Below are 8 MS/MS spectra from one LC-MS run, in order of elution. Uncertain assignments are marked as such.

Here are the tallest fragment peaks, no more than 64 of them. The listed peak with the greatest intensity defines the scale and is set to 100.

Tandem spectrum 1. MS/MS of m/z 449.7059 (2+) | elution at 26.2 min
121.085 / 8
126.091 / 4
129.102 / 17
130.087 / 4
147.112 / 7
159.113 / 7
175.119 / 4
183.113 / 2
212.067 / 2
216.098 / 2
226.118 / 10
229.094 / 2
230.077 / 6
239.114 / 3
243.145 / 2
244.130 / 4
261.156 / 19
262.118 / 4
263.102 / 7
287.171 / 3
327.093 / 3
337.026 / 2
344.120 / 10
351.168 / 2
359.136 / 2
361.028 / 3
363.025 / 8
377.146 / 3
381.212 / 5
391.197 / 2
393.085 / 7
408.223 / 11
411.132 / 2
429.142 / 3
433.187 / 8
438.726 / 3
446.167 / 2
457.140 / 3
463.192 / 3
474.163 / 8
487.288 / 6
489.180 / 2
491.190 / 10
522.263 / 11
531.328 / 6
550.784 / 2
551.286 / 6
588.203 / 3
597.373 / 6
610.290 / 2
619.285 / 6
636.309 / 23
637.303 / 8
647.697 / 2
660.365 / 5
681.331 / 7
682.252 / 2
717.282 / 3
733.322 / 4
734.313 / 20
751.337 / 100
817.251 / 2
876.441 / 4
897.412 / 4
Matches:
  FN[Deamidated]NNFNK [secure, 98%]
Modifications: deamidation on N2; Bonds covered: 6 of 6; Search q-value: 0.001; Order taken from the database: none
Interpreted peaks: 147.112 is y1+, 261.156 is y2+, 408.223 is y3+, 522.263 is y4+, 636.309 is y5+, 751.337 is y6+, 263.102 is b2+, 377.146 is b3+, 491.190 is b4+, 129.102 is y1-H2O+, 130.087 is y1-NH3+, 243.145 is y2-H2O+, 244.130 is y2-NH3+, 391.197 is y3-NH3+, 619.285 is y5-NH3+, 734.313 is y6-NH3+, 359.136 is b3-H2O+, 474.163 is b4-NH3+, 463.192 is a4+, 229.094 is int(NN), 230.077 is int(N[Deamidated]N), 262.118 is int(NF), 344.120 is int(N[Deamidated]NN)

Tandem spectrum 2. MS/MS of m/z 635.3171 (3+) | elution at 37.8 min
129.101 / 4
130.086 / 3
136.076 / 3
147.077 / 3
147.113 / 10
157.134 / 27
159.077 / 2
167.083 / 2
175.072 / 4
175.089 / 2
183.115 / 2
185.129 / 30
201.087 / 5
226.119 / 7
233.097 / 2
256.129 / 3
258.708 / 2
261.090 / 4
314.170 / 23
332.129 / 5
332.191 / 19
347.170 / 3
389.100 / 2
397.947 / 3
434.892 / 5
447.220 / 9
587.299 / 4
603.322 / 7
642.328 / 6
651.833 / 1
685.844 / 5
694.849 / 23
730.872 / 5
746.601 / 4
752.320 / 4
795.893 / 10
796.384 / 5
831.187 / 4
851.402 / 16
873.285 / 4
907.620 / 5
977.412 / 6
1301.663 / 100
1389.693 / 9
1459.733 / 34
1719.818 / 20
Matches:
  LAEMASPQC[Carbamidomethyl]TVLRN[Deamidated]GQK [probable, 95%]
Modifications: carbamidomethylation on C9 and deamidation on N14; Bonds covered: 9 of 16; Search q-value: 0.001; Order taken from the database: L1-A2, P7-L12, G15-Q16
Interpreted peaks: 147.113 is y1+, 332.191 is y3+, 447.220 is y4+, 603.322 is y5+, 1301.663 is y11+, 694.849 is y12++, 1459.733 is y13+, 795.893 is y14++, 1719.818 is y15+, 185.129 is b2+, 314.170 is b3+, 129.101 is y1-H2O+, 130.086 is y1-NH3+, 642.328 is y11-H2O++, 685.844 is y12-H2O++, 851.402 is y15-H2O++, 157.134 is a2+, 159.077 is int(AS), 201.087 is int(AE), 226.119 is int(PQ), 233.097 is int(EM-CO), 256.129 is int(ASP), 261.090 is int(EM), 332.129 is int(AEM)

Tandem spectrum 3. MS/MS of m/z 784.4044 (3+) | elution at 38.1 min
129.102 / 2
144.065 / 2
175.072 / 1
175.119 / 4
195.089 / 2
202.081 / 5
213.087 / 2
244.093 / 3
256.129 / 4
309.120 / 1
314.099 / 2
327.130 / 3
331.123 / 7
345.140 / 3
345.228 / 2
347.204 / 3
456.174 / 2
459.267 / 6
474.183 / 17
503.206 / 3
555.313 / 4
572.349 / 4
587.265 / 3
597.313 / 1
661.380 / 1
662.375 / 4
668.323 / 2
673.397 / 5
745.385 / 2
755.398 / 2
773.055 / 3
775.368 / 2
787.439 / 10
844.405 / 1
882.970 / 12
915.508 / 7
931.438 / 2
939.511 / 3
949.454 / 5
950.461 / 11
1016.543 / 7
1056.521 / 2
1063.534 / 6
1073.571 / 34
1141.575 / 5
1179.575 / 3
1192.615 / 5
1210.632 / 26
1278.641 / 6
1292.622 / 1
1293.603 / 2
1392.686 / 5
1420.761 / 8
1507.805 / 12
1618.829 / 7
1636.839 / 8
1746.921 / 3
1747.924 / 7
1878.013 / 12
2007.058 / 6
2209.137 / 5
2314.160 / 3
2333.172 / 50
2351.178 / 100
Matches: no peptide assigned

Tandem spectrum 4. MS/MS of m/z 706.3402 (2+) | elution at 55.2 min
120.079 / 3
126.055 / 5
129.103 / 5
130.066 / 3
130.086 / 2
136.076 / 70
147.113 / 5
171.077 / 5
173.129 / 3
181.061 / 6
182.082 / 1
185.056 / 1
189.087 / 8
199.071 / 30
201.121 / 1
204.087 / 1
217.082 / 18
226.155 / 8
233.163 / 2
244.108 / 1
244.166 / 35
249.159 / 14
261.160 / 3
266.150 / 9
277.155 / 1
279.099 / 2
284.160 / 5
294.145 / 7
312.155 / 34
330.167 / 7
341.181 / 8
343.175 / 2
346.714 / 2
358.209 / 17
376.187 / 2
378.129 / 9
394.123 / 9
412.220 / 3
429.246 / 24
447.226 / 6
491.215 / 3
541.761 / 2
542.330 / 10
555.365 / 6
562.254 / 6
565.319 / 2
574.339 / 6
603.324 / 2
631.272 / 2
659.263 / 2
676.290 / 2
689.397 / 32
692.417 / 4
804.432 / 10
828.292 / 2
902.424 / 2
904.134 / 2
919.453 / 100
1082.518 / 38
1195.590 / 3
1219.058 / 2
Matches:
  ESLYN[Deamidated]DFIANPK [secure, 99%]
Modifications: deamidation on N5; Bonds covered: 10 of 11; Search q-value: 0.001; Order taken from the database: E1-S2
Interpreted peaks: 147.113 is y1+, 244.166 is y2+, 358.209 is y3+, 429.246 is y4+, 542.330 is y5+, 689.397 is y6+, 804.432 is y7+, 919.453 is y8+, 1082.518 is y9+, 541.761 is y9++, 1195.590 is y10+, 217.082 is b2+, 330.167 is b3+, 129.103 is y1-H2O+, 130.086 is y1-NH3+, 226.155 is y2-H2O+, 341.181 is y3-NH3+, 412.220 is y4-NH3+, 902.424 is y8-NH3+, 199.071 is b2-H2O+, 312.155 is b3-H2O+, 189.087 is a2+, 173.129 is int(SL-CO), 201.121 is int(SL), 233.163 is int(FI-CO), 249.159 is int(LY-CO), 261.160 is int(FI), 277.155 is int(LY), 279.099 is int(YN[Deamidated]), 376.187 is int(DFI), 378.129 is int(N[Deamidated]DF), 394.123 is int(YN[Deamidated]D), 447.226 is int(DFIA), 491.215 is int(N[Deamidated]DFI), 120.079 is imm(F), 136.076 is imm(Y)

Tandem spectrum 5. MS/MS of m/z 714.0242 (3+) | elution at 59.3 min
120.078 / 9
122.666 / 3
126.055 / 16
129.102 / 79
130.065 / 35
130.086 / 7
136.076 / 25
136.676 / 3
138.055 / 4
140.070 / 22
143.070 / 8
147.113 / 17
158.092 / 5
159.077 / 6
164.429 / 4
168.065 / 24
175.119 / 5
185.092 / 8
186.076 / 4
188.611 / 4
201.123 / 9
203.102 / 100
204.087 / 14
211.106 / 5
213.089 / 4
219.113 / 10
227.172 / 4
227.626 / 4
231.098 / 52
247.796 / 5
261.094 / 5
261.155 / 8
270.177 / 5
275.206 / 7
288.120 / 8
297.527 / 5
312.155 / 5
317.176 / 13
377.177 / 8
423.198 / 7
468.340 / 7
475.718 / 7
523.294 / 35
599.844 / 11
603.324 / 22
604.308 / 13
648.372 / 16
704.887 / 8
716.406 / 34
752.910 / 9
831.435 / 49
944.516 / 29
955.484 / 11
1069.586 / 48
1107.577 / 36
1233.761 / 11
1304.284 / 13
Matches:
  TEGTAMESLLYLN[Deamidated]NNNVKK [probable, 85%]
Modifications: deamidation on N13; Bonds covered: 8 of 18; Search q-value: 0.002; Order taken from the database: T1-E2, T4-L10, N14-V17
Interpreted peaks: 147.113 is y1+, 275.206 is y2+, 716.406 is y6+, 831.435 is y7+, 944.516 is y8+, 1107.577 is y9+, 955.484 is y17++, 231.098 is b2+, 288.120 is b3+, 129.102 is y1-H2O+, 130.086 is y1-NH3+, 213.089 is b2-H2O+, 203.102 is a2+, 159.077 is int(GT), 201.123 is int(SL), 136.076 is imm(Y)

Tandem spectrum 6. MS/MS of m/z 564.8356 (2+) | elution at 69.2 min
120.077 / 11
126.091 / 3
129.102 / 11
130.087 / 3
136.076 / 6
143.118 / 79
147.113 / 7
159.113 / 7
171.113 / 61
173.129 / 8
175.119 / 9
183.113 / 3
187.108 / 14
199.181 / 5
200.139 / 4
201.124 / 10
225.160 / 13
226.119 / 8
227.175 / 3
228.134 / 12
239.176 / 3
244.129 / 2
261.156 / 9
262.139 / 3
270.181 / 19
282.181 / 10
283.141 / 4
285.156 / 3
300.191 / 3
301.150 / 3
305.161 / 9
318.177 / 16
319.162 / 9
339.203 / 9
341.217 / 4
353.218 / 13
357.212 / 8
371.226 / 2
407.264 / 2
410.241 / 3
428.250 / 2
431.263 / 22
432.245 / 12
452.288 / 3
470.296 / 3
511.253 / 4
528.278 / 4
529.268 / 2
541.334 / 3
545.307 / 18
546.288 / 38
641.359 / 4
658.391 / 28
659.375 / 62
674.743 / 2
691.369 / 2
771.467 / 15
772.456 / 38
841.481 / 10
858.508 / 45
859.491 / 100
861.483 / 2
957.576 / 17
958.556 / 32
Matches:
  GIVSLLN[Deamidated]LGNK [probable, 90%]
  GIVSLLNLGN[Deamidated]K [outside chance, 10%]
The fragments leave the site open.
Modifications: deamidation on N7; Bonds covered: 9 of 10; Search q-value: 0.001; Order taken from the database: G1-I2
Interpreted peaks under the best match: 147.113 is y1+, 261.156 is y2+, 318.177 is y3+, 431.263 is y4+, 546.288 is y5+, 659.375 is y6+, 772.456 is y7+, 859.491 is y8+, 958.556 is y9+, 171.113 is b2+, 270.181 is b3+, 357.212 is b4+, 470.296 is b5+, 129.102 is y1-H2O+, 130.087 is y1-NH3+, 244.129 is y2-NH3+, 301.150 is y3-NH3+, 841.481 is y8-H2O+, 339.203 is b4-H2O+, 452.288 is b5-H2O+, 143.118 is a2+, 159.113 is int(VS-CO), 173.129 is int(SL-CO), 183.113 is int(SL-H2O), 187.108 is int(VS), 199.181 is int(LL-CO), 201.124 is int(SL), 227.175 is int(LL), 282.181 is int(IVS-H2O), 285.156 is int(LGN), 300.191 is int(IVS)

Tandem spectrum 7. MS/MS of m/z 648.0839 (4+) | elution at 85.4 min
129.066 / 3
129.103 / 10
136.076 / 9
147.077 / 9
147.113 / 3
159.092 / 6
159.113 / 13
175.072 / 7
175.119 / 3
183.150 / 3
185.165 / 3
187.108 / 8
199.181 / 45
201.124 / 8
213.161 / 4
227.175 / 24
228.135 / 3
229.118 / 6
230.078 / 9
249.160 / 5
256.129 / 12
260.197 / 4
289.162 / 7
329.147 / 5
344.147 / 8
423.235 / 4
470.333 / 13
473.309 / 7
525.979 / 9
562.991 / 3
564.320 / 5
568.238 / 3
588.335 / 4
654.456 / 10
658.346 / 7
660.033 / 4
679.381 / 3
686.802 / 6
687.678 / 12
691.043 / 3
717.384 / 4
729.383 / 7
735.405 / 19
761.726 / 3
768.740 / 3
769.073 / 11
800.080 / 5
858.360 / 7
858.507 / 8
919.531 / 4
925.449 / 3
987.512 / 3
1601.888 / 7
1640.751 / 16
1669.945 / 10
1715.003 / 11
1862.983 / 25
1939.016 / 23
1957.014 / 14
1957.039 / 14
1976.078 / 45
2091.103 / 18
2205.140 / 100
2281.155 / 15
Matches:
  SVLDMDISKHNVGEDLVFDGVGLK as its M+2 isotope [probable, 90%]
Modifications: none; Bonds covered: 8 of 23; Order taken from the database: S1-V2, L3-D15, L16-V17, G20-V21
Interpreted peaks: 147.113 is y1+, 260.197 is y2+, 159.113 is y3++, 473.309 is y5+, 588.335 is y6+, 735.405 is y7+, 187.108 is b2+, 1640.751 is b15+, 129.103 is y1-H2O+

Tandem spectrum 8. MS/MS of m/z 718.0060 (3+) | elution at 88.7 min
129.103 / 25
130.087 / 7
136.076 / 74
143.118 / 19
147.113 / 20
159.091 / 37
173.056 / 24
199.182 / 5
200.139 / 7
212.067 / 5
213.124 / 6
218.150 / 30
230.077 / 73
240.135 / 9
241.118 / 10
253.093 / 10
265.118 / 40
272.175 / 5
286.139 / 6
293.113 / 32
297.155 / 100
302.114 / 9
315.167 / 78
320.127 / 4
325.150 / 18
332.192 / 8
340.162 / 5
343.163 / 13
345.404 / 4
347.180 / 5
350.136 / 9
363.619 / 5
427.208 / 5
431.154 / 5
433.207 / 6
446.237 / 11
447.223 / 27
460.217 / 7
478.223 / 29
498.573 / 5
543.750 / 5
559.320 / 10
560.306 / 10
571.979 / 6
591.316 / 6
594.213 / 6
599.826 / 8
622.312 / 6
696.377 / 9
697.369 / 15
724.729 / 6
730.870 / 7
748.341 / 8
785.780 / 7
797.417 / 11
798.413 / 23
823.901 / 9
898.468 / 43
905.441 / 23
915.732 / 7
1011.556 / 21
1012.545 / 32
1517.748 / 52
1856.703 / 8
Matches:
  GDGLYEGFDWLTTHLN[Deamidated]NAK [probable, 85%]
  GDGLYEGFDWLTTHLNN[Deamidated]AK [outside chance, 10%]
The fragments leave the site open.
Modifications: deamidation on N16; Bonds covered: 15 of 18; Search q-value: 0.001; Order taken from the database: G1-D2, F8-D9, L11-T12
Interpreted peaks under the best match: 147.113 is y1+, 218.150 is y2+, 332.192 is y3+, 447.223 is y4+, 560.306 is y5+, 697.369 is y6+, 798.413 is y7+, 1012.545 is y9+, 599.826 is y10++, 730.870 is y12++, 1517.748 is y13+, 823.901 is y14++, 905.441 is y15++, 173.056 is b2+, 230.077 is b3+, 343.163 is b4+, 129.103 is y1-H2O+, 130.087 is y1-NH3+, 200.139 is y2-H2O+, 315.167 is y3-NH3+, 212.067 is b3-H2O+, 325.150 is b4-H2O+, 265.118 is int(YE-CO), 286.139 is int(DGL), 293.113 is int(YE), 302.114 is int(DW), 320.127 is int(GFD), 340.162 is int(TTH), 350.136 is int(YEG), 136.076 is imm(Y), 159.091 is imm(W)

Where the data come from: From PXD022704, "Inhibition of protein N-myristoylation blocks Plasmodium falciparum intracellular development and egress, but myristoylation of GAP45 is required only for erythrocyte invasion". Species: Plasmodium falciparum 3D7. Conditions of this sample: strain: 3D7; material: schizont-stage parasites (saponin-lysed infected erythrocytes); treatment: vehicle (DMSO); time: 11 hours labelling, 34 to 45 hours post-invasion; medium: RPMI 1640 with Albumax II; extract: YnMyr-labelled proteins, neutravidin enriched. Proteins were proteolysed with trypsin. The mass spectrometer used for acquisition was Q Exactive.